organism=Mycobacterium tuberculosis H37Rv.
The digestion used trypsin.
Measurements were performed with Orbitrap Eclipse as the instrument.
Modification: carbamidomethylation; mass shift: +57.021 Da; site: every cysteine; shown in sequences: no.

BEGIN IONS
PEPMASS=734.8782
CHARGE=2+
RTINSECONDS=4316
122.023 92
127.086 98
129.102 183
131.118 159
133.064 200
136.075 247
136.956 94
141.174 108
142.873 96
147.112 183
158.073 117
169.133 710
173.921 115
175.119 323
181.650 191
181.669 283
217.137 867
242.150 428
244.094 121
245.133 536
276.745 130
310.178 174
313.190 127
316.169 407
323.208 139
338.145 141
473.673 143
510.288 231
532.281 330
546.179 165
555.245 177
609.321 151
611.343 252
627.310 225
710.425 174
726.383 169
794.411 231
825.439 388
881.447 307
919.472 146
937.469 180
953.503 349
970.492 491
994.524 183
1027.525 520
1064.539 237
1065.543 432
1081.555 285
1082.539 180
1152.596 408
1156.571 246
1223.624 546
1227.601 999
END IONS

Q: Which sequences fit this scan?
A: IQAEGPFVTYSTR (almost certain)

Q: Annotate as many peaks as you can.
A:
136.075 imm. Y
175.119 y1+
242.150 b2+
313.190 b3+
627.310 y5+
726.383 y6+
970.492 y8+
1027.525 y9+
1156.571 y10+
1227.601 y11+

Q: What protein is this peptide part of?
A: Methyltransferase type 11 domain-containing protein (Rv1597, O06593), residues 231 to 243.

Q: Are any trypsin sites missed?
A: Zero missed sites.

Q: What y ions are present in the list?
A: y1, y5, y6, y8, y9, y10 and y11.

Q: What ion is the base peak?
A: The peak at m/z 1227.601 is assigned to y11+, which represents the last 11 residues (AEGPFVTYSTR), charge 1+.